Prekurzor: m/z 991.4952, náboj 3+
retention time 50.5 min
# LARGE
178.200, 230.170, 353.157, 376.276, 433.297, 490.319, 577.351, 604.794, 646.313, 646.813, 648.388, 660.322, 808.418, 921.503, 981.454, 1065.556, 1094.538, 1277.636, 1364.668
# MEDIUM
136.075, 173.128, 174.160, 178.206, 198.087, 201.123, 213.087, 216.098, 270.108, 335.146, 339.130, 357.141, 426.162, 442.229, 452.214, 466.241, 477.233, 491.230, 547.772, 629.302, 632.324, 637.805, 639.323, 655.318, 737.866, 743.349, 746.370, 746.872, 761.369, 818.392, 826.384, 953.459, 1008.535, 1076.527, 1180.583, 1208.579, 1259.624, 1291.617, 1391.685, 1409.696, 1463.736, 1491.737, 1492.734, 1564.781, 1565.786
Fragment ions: immonium Y = 136.08, internal-TV-CO = 173.13, b2-H2O = 198.09, internal-TV = 201.12, internal-PD = 213.09, b2 = 216.10, tag ion = 230.17, internal-PDG = 270.11, b3-H2O = 335.15, b3 = 353.16, internal-SPDG = 357.14, y1 = 376.28, y2 = 433.30, b4 = 466.24, y3 = 490.32, b9^2 = 491.23, b10^2 = 547.77, y4 = 577.35, b11^2 = 604.79, a6 = 632.32, y11^2 = 639.32, b12-H2O^2 = 646.31, b12-H2O^2 iso1 = 646.81, y5 = 648.39, b12^2 = 655.32, b6 = 660.32, b14-H2O^2 = 746.37, b14-H2O^2 iso1 = 746.87, b7 = 761.37, y6 = 808.42, b8 = 818.39, y7 = 921.50, a9 = 953.46, b9 = 981.45, y8 = 1008.54, y9 = 1065.56, b10-H2O = 1076.53, b10 = 1094.54, y10 = 1180.58, b11 = 1208.58, y11-H2O = 1259.62, y11 = 1277.64, b12-H2O = 1291.62, y12 = 1364.67, y13 = 1463.74, b14-H2O = 1491.74, b14-H2O iso1 = 1492.73, y14 = 1564.78, y14 iso1 = 1565.79
Hits: {"TNHIGHTGYLNTVTVSPDGSLC(+57.02)ASGGK(+229.16)": "99%"}
PTMs: carbamidomethylation on C22 and a TMT 6/10/11-plex tag on K27
Chemical formula: C123[13C]4H203N36[15N]O43S
Theoretical neutral mass: 2971.4661 Da
Error: -0.8 ppm
Intensity explained: 88%
Bond coverage: 24 of 26
Taxon: Mus musculus
Neutral mass: 2971.464 Da
Residues whose order the peaks leave open: T1-N2, G5-H6

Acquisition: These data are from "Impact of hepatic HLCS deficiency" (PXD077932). Biological source: Mus musculus. Experimental condition: run type: fraction series; material: liver; genotype: Hlcs floxed; time: 24 h fasted; tmt mix: eGFP-injected control and iCre-injected Hlcs liver knockout; fraction: 14. Enzymatic digestion was performed using trypsin. Acquired on Orbitrap Fusion Lumos with HCD.